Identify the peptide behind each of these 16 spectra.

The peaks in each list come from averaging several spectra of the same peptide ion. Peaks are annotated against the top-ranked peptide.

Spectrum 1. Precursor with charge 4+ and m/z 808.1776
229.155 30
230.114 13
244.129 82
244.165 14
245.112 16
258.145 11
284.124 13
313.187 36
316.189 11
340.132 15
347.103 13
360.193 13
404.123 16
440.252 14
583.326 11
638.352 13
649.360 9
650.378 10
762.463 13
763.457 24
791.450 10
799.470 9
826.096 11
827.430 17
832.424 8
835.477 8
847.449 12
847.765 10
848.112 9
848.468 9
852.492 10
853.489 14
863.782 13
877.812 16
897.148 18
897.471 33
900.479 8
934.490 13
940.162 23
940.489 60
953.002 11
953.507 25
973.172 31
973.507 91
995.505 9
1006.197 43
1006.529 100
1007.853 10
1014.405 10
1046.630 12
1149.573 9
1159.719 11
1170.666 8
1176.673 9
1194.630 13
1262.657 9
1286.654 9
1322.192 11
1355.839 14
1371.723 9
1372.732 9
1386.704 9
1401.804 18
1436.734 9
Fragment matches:
900.479,y9
1286.654,y12 +TRE
832.424,y15++ +MVF
897.148,y24+++
940.162,y25+++ +E
973.172,y26+++ +V
1006.197,y27+++ +V
313.187,b3 +NVV
847.765,b23+++
258.145,y2-H2O
995.505,b9-NH3
1262.657,b23-NH3++
848.112,b23+++ 13C
897.471,y24+++ 13C
940.489,y25+++ 13C
973.507,y26+++ 13C
1006.529,y27+++ 13C
Candidates:
1. NVVVETLEQLGIRDMVFTREPGGTQLAEK, 0.90
Chemical formula: C140H233N39O46S
Calculated mass: 3228.6813 Da
Share of listed intensity explained: 43%
Residues whose order the peaks leave open: N1-V2, T6-D14, M15-F17, T18-E20, P21-G23, T24-K29

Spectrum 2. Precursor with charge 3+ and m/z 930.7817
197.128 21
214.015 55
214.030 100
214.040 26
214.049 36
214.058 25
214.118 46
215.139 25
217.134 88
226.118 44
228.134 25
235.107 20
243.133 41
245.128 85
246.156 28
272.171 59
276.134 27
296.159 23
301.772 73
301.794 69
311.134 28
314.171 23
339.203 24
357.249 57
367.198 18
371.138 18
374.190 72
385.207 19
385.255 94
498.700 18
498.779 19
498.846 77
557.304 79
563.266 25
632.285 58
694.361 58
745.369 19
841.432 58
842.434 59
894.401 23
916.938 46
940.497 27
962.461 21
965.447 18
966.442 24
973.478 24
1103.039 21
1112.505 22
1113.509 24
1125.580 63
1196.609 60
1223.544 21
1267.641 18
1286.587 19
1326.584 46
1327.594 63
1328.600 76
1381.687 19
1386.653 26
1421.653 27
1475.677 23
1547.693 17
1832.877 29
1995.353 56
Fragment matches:
272.171,y2 +PR
385.255,y3 +I
557.304,y5 +GD
694.361,y6 +H
841.432,y7 +F
940.497,y8 +V
1125.580,y10 +GQ
1196.609,y11 +A
1267.641,y12 +A
1832.877,y17
916.938,y17++
973.478,y18++ +I
1103.039,y20++ +MQ
214.118,b2 +NV
632.285,internal PFQMQ
745.369,internal PFQMQI
842.434,y7 13C
Candidates:
1. NVPFQMQIGEYTN(+0.98)AAGQVFHGDIPR, 0.99
Chemical formula: C124H184N34O38S
Calculated mass: 2789.3231 Da
Share of listed intensity explained: 32%
Residues whose order the peaks leave open: N1-V2, P3-Q5, M6-Q7, G9-N13, G16-Q17, G21-D22, P24-R25

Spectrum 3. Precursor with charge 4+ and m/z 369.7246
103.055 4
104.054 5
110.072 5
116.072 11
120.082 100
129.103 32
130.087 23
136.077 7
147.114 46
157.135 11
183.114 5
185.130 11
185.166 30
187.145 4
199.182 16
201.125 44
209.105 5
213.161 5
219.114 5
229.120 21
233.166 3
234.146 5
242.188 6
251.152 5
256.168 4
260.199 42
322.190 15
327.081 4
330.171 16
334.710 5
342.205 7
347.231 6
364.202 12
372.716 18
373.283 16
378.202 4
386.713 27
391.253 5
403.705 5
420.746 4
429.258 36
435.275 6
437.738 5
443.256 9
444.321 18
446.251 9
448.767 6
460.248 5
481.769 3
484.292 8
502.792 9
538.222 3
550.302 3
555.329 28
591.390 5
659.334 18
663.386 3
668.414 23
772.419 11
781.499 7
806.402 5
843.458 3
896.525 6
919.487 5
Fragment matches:
147.114,y1 +K
260.199,y2 +L
373.283,y3 +I
187.145,y3++
444.321,y4 +A
591.390,y5 +F
659.334,b5
330.171,b5++
772.419,b6 +I
386.713,b6++
443.256,b7++ +I
129.103,y1-H2O
130.087,y1-NH3
242.188,y2-H2O
378.202,b6-NH3++
157.135,internal AI-CO
185.130,internal AI
201.125,internal DI-CO
219.114,internal FA
229.120,internal DI
342.205,internal DII
104.054,M immonium
120.082,F immonium
Candidates:
1. MRKQDIIFAILK, 0.99
Chemical formula: C68H118N18O16S
Calculated mass: 1474.8694 Da
Share of listed intensity explained: 57%
Residues whose order the peaks leave open: M1-D5

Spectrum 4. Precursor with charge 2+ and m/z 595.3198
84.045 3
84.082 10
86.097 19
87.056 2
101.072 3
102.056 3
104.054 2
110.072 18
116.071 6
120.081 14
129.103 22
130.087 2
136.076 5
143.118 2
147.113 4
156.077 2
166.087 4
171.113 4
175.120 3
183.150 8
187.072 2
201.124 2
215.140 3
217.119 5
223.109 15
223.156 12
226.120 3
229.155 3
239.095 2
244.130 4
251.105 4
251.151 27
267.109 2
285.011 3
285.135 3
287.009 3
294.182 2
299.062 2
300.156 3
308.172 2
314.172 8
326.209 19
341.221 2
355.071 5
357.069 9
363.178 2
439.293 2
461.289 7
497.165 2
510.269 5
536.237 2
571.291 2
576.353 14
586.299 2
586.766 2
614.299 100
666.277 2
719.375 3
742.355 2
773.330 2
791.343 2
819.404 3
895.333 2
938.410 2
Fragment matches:
116.071,y1 +P
229.155,y2 +L
326.209,y3 +P
439.293,y4 +L
576.353,y5 +H
87.056,a1
223.156,internal HL-CO
251.151,internal HL
461.289,internal HLPL
84.045,Q-NH3 immonium
86.097,L/I immonium
101.072,Q immonium
110.072,H immonium
Candidates:
1. NGQVQSHLPLP, 0.99
Chemical formula: C52H84N16O16
Calculated mass: 1188.6251 Da
Share of listed intensity explained: 31%
Residues whose order the peaks leave open: N1-S6

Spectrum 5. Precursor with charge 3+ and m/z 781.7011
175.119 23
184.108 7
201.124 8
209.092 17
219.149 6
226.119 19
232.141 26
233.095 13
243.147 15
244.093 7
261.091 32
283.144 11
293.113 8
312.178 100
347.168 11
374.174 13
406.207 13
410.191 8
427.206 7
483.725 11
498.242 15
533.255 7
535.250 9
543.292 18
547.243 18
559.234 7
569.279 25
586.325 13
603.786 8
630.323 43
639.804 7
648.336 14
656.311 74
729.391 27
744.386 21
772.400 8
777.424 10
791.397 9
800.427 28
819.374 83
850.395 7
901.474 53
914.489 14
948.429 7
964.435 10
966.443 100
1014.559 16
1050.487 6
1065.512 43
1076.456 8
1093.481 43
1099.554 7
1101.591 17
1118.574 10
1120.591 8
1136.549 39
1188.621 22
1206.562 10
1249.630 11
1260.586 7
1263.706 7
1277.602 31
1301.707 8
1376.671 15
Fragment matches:
175.119,y1 +R
312.178,y2 +H
427.206,y3 +D
498.242,y4 +A
569.279,y5 +A
656.311,y6 +S
819.374,y7 +Y
410.191,y7++
966.443,y8 +F
483.725,y8++
1065.512,y9 +V
533.255,y9++
1136.549,y10 +A
1249.630,y11 +L
243.147,b2 +NK
406.207,b3 +Y
535.250,b4 +E
648.336,b5 +L
850.395,b7 +SD
226.119,b2-NH3
630.323,b5-H2O
1076.456,b9-H2O
1260.586,b11-H2O
201.124,internal LS
293.113,internal YE
Candidates:
1. NKYELSDN(+0.98)ELAVFYSAADHR, 0.99
Chemical formula: C103H151N27O36
Calculated mass: 2342.0815 Da
Share of listed intensity explained: 54%
Residues whose order the peaks leave open: N1-K2, S6-D7, N8-E9

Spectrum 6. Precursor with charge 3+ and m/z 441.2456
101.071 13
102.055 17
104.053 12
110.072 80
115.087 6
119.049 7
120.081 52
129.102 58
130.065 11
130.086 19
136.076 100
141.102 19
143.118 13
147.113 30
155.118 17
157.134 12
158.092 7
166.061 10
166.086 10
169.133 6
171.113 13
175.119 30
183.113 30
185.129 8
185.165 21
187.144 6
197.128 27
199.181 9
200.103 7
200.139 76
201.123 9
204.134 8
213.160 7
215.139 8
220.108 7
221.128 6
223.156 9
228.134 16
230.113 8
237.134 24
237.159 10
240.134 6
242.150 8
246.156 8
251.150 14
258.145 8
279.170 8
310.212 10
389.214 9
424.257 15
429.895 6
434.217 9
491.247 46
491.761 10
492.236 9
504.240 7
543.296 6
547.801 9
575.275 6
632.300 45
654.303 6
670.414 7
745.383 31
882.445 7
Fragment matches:
147.113,y1 +K
389.214,y3 +NQ
504.240,y4 +D
575.275,y5 +A
632.300,y6 +G
745.383,y7 +L
882.445,y8 +H
547.801,y10++ +LV
228.134,b2 +NL
129.102,y1-H2O
130.086,y1-NH3
258.145,y2-NH3
200.139,a2
242.150,internal LGA
101.071,Q immonium
110.072,H immonium
Candidates:
1. NLLVHLGADNQK, 0.99
Chemical formula: C57H96N18O18
Calculated mass: 1320.7150 Da
Share of listed intensity explained: 37%
Residues whose order the peaks leave open: N1-L2, L3-V4, N10-Q11

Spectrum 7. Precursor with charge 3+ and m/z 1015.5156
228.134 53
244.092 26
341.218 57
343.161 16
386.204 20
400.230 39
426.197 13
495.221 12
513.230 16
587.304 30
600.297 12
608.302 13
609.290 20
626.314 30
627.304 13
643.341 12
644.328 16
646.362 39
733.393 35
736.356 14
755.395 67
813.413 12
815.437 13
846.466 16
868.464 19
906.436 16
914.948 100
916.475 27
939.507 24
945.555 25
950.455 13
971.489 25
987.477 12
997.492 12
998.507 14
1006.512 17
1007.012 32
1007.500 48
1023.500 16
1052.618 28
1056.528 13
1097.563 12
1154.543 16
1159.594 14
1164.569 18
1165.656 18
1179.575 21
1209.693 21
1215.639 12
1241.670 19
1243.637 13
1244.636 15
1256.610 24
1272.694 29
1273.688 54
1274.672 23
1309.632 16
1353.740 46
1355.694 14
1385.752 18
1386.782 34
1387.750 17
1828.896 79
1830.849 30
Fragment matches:
400.230,y3 +PQR
1256.610,y10
1355.694,y11 +V
1828.896,y15
914.948,y15++
971.489,y16++ +I
1007.012,y17++ +A
1056.528,y18++ +V
228.134,b2 +NL
341.218,b3 +L
906.436,y15-NH3++
998.507,y17-NH3++
386.204,internal SQVA
1007.500,y17++ 13C
Candidates:
1. NLLYDVSQVAIPFDNVDDEQIQKPQR, 0.90
Chemical formula: C134H210N36O45
Calculated mass: 3043.5251 Da
Share of listed intensity explained: 33%
Residues whose order the peaks leave open: N1-L2, Y4-Q8, P12-N15, D17-K23, P24-R26

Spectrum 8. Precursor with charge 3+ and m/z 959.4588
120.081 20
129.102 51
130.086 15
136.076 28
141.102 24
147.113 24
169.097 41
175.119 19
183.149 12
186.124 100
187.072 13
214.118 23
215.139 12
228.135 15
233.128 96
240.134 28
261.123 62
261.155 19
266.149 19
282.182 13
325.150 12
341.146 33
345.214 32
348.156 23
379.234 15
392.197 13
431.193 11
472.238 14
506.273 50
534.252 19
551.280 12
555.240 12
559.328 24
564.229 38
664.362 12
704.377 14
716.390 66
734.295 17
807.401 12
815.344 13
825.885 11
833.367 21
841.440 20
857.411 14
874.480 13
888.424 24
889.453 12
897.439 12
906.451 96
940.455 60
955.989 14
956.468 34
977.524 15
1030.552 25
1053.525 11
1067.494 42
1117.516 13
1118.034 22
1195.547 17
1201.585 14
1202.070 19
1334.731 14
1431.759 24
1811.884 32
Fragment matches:
147.113,y1 +K
261.155,y2 +N
392.197,y3 +M
704.377,y6 +ALQ
841.440,y7 +H
956.468,y8 +D
1811.884,y17
906.451,y17++
955.989,y18++ +V
1201.585,y23++
129.102,y1-H2O
130.086,y1-NH3
897.439,y17-H2O++
348.156,internal PYS
564.229,internal PYSTD
136.076,Y immonium
1202.070,y23++ 13C
Candidates:
1. N(+0.98)VPYSTDSTVPSASASELIDHALQMNK, 0.90
Chemical formula: C122H194N32O46S
Calculated mass: 2875.3546 Da
Share of listed intensity explained: 28%
Residues whose order the peaks leave open: N1-Y4, S5-T9, P11-I19, A22-Q24

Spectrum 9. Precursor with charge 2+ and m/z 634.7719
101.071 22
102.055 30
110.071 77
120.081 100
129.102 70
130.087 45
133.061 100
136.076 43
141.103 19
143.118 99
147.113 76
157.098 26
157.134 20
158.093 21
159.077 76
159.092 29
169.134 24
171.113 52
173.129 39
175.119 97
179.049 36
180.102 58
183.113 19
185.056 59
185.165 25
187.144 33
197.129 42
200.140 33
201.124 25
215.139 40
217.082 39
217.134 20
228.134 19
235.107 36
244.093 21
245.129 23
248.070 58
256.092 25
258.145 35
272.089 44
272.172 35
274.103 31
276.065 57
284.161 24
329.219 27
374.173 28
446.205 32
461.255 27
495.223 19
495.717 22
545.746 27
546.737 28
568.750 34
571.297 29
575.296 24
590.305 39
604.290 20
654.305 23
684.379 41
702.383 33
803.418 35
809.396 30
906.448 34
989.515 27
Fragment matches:
147.113,y1 +K
461.255,y3 +WQ
575.296,y4 +N
809.396,y6 +SF
906.448,y7 +P
276.065,b2 +N(+0.98)C(+57.02)
129.102,y1-H2O
130.087,y1-NH3
258.145,y2-NH3
568.750,y9-NH3++
248.070,a2
446.205,internal PSFN
101.071,Q immonium
120.081,F immonium
159.092,W immonium
Candidates:
1. N(+0.98)C(+57.02)SPSFNWQK, 0.99
Chemical formula: C55H77N15O18S
Calculated mass: 1267.5292 Da
Share of listed intensity explained: 27%
Residues whose order the peaks leave open: N1-C2, S5-F6, W8-Q9

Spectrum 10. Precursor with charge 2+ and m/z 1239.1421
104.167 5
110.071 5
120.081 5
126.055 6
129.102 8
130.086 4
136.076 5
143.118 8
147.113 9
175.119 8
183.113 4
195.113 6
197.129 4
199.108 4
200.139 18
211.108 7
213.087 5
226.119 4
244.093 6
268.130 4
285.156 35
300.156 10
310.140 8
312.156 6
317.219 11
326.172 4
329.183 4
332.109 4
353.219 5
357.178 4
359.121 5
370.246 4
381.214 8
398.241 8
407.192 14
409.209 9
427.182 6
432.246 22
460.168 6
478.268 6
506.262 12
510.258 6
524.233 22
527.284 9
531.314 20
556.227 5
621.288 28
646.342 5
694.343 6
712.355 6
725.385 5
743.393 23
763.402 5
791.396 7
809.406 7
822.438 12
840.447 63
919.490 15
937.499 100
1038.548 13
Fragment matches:
147.113,y1 +K
317.219,y3 +GL
432.246,y4 +N(+0.98)
531.314,y5 +V
646.342,y6 +D
743.393,y7 +P
840.447,y8 +P
937.499,y9 +P
1038.548,y10 +T
285.156,b3 +NLG
398.241,b4 +I
527.284,b5 +E
129.102,y1-H2O
130.086,y1-NH3
725.385,y7-H2O
822.438,y8-H2O
211.108,b2-NH3
268.130,b3-NH3
381.214,b4-NH3
510.258,b5-NH3
200.139,a2
370.246,a4
195.113,internal PP
199.108,internal TP
213.087,internal PD
244.093,internal DQ
300.156,internal GIE
310.140,internal PPD
312.156,internal PDV
329.183,internal NIT
332.109,internal TDD
357.178,internal DQL
359.121,internal DDQ
407.192,internal PPPD
409.209,internal PPDV
427.182,internal PDVN(+0.98)
460.168,internal TDDQ
506.262,internal PPPDV
524.233,internal PPDVN(+0.98)
621.288,internal PPPDVN(+0.98)
Candidates:
1. NLGIELTDDQLNITPPPDVN(+0.98)GLK, 0.99
Chemical formula: C108H177N27O39
Calculated mass: 2476.2697 Da
Share of listed intensity explained: 82%
Residues whose order the peaks leave open: N1-G3, L6-I13, G21-L22

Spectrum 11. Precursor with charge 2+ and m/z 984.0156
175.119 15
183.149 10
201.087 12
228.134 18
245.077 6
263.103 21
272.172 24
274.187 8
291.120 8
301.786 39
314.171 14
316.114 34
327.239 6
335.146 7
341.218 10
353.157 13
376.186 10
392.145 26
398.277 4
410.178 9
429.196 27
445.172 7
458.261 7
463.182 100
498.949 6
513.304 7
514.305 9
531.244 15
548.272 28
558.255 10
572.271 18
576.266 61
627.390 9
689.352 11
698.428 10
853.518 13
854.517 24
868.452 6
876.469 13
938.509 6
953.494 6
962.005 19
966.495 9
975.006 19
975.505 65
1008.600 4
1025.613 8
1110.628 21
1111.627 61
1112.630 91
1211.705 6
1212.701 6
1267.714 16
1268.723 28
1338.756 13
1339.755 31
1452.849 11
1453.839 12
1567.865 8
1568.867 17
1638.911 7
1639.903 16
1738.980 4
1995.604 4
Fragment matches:
175.119,y1 +R
272.172,y2 +P
1025.613,y10
876.469,y17++
353.157,b3 +NTH
410.178,b4 +G
1008.600,y10-NH3
335.146,b3-H2O
975.006,precursor-H2O++
975.505,precursor-NH3++
Candidates:
1. NTHGTGC(+57.02)TLSAALAALRPR, 0.90
Chemical formula: C81H139N29O26S
Calculated mass: 1966.0167 Da
Share of listed intensity explained: 15%
Residues whose order the peaks leave open: N1-T2, T5-L9, S10-R17

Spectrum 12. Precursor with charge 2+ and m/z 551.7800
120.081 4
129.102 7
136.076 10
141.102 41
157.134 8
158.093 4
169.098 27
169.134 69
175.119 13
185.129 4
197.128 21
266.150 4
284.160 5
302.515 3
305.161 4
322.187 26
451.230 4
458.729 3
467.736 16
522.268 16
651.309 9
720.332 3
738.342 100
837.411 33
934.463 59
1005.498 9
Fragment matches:
175.119,y1 +R
322.187,y2 +F
451.230,y3 +E
522.268,y4 +A
651.309,y5 +E
738.342,y6 +S
837.411,y7 +V
934.463,y8 +P
467.736,y8++
1005.498,y9 +A
169.098,b2 +PA
266.150,b3 +P
158.093,y1-NH3
305.161,y2-NH3
720.332,y6-H2O
458.729,y8-H2O++
141.102,a2
169.134,internal PV-CO
197.128,internal PV
284.160,internal PVS
120.081,F immonium
Candidates:
1. PAPVSEAEFR, 0.99
Chemical formula: C49H75N13O16
Calculated mass: 1101.5455 Da
Share of listed intensity explained: 94%
Residues whose order the peaks leave open: none

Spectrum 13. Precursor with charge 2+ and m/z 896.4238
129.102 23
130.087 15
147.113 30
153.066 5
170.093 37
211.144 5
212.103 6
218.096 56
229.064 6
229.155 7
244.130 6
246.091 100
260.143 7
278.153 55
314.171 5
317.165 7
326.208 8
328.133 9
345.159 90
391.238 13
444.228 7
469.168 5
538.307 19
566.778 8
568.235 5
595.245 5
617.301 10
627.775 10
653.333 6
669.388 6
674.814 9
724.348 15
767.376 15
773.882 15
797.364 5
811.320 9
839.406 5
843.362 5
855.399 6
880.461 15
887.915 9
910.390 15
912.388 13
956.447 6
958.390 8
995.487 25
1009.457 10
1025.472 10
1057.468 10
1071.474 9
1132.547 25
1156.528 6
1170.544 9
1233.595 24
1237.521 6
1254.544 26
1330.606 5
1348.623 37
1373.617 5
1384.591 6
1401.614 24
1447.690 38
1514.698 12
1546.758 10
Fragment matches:
147.113,y1 +K
278.153,y2 +M
391.238,y3 +I
538.307,y4 +F
653.333,y5 +D
767.376,y6 +N
880.461,y7 +I
995.487,y8 +D
1132.547,y9 +H
566.778,y9++
1233.595,y10 +T
617.301,y10++
1348.623,y11 +D
674.814,y11++
1447.690,y12 +V
724.348,y12++
1546.758,y13 +V
773.882,y13++
839.406,y14++ +M
246.091,b2 +NM
345.159,b3 +V
444.228,b4 +V
797.364,b7 +DTH
912.388,b8 +D
1025.472,b9 +I
1254.544,b11 +ND
627.775,b11++
1401.614,b12 +F
1514.698,b13 +I
129.102,y1-H2O
130.087,y1-NH3
260.143,y2-H2O
1330.606,y11-H2O
229.064,b2-NH3
328.133,b3-NH3
1237.521,b11-NH3
1384.591,b12-NH3
218.096,a2
317.165,a3
1373.617,a12
887.915,precursor-NH3++
314.171,internal VVD
469.168,internal DTHD
Candidates:
1. NMVVDTHDINDFIMK, 0.99
Chemical formula: C77H122N20O25S2
Calculated mass: 1790.8331 Da
Share of listed intensity explained: 82%
Residues whose order the peaks leave open: none

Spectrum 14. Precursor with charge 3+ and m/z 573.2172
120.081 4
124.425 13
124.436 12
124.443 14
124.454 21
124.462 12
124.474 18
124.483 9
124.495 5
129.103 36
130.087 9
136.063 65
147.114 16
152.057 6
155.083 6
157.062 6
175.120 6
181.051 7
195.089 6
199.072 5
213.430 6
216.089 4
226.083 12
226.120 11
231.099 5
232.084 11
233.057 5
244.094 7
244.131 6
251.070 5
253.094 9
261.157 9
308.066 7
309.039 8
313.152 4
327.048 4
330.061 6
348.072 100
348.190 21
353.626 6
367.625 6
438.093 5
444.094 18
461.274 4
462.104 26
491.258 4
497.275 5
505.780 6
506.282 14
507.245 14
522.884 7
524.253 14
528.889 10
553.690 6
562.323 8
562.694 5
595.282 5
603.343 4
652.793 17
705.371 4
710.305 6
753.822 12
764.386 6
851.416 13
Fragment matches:
147.114,y1 +K
261.157,y2 +N
348.190,y3 +S
461.274,y4 +I
562.323,y5 +T
764.386,y7 +SD
851.416,y8 +S
595.282,y11++ +NSH
652.793,y12++ +D
710.305,y13++ +D
129.103,y1-H2O
130.087,y1-NH3
244.131,y2-NH3
Candidates:
1. MS(+79.97)DDNSHSSDTISNK, 0.98
Chemical formula: C62H101N20O33PS
Calculated mass: 1716.6298 Da
Share of listed intensity explained: 21%
Residues whose order the peaks leave open: M1-S2, N5-H7, S9-D10

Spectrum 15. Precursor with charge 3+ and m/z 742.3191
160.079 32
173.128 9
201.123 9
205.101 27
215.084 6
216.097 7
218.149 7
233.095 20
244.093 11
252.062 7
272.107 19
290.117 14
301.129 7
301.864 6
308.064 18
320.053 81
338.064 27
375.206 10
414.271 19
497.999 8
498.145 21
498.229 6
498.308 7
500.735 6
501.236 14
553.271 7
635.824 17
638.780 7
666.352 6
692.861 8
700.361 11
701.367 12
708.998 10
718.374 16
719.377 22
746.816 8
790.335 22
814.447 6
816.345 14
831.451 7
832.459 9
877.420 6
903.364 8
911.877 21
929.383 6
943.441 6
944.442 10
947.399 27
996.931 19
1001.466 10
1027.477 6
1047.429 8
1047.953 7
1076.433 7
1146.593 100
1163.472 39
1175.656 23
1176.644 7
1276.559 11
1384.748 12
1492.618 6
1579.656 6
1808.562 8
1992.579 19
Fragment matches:
947.399,y7
1076.433,y8 +E
1163.472,y9 +S
1276.559,y10 +I
638.780,y10++
1492.618,y12 +SE
746.816,y12++
1579.656,y13 +S
790.335,y13++
911.877,y15++ +NE
996.931,y17++ +GL
233.095,b2 +MT
290.117,b3 +G
929.383,y7-H2O
903.364,y15-NH3++
215.084,b2-H2O
272.107,b3-H2O
205.101,a2
Candidates:
1. MTGLNESSEISEGTY(+79.97)NERK, 0.99
Chemical formula: C87H142N25O39PS
Calculated mass: 2223.9355 Da
Share of listed intensity explained: 29%
Residues whose order the peaks leave open: M1-T2, N5-E6, S8-E9, G13-K19

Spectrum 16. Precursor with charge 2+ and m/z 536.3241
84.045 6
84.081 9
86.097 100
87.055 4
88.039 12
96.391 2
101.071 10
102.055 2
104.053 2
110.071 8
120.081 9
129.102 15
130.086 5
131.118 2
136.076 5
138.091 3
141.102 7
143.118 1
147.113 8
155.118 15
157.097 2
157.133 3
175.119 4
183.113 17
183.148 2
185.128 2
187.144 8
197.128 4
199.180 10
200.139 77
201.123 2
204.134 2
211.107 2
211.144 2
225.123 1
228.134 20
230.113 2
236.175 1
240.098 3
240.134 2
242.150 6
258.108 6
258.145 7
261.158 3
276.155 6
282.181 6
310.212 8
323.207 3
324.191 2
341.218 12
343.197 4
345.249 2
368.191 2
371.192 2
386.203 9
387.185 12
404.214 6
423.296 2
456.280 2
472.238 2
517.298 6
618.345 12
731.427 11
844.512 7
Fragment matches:
147.113,y1 +K
276.155,y2 +E
404.214,y3 +Q
517.298,y4 +L
618.345,y5 +T
731.427,y6 +I
844.512,y7 +L
228.134,b2 +NL
341.218,b3 +L
129.102,y1-H2O
130.086,y1-NH3
258.145,y2-H2O
386.203,y3-H2O
387.185,y3-NH3
211.107,b2-NH3
323.207,b3-H2O
324.191,b3-NH3
87.055,a1
200.139,a2
230.113,internal QE-CO
240.098,internal QE-H2O
242.150,internal LQ
258.108,internal QE
343.197,internal TLQ
371.192,internal LQE
456.280,internal ITLQ
472.238,internal TLQE
84.045,E-H2O immonium
84.081,K-NH3 immonium
86.097,L/I immonium
101.071,Q immonium
102.055,E immonium
Candidates:
1. NLLITLQEK, 0.99
Chemical formula: C48H86N12O15
Calculated mass: 1070.6336 Da
Share of listed intensity explained: 72%
Residues whose order the peaks leave open: N1-L2

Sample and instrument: In terms of species, the sample is from Escherichia coli. Ion dissociation was performed by HCD.